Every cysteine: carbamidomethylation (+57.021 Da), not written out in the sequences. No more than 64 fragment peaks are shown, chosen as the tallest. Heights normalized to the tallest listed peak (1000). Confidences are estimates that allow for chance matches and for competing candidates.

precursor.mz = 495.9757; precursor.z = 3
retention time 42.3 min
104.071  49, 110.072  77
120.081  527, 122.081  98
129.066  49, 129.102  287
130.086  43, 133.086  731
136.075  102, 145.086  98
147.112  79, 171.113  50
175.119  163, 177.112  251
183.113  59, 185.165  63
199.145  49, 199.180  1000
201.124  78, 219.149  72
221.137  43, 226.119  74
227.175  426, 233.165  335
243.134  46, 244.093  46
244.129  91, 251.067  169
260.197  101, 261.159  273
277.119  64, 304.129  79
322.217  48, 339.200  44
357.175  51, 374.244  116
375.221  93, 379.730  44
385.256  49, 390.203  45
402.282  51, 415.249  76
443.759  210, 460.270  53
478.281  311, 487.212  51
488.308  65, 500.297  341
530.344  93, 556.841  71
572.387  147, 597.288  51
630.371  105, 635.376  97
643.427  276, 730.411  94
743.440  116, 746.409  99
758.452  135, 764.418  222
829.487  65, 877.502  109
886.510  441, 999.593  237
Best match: LLFLLGADAGLVKR (99%)
Mods: none
Elemental formula: C70H120N18O17
Monoisotopic mass: 1484.9079 Da
Intensity explained: 55%
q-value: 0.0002
Observed mass: 1484.905 Da
Residues whose order the peaks leave open: G10-L11, V12-K13
Peak labels:
199.180 a2
120.081 imm. F
886.510 y9
227.175 b2
500.297 y10^2+
233.165 LF-CO internal
643.427 y6
261.159 LF internal
999.593 y10
443.759 y9^2+
175.119 y1
572.387 y5
758.452 y7
374.244 b3
630.371 y12^2+
415.249 y8^2+
556.841 y11^2+
829.487 y8
357.175 LGAD internal
402.282 y3
171.113 LG internal
129.066 GA internal
385.256 y3-NH3
322.217 y6^2+
244.093 GAD internal
379.730 y7^2+

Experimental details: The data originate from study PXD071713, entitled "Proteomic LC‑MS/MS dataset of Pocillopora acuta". Sample species: Pocillopora acuta. Experimental condition: material: whole larvae (pool of 10); time: planula larva. The proteins underwent trypsin digestion. Mass spectrometer: Q Exactive HF. Fragmentation method: HCD.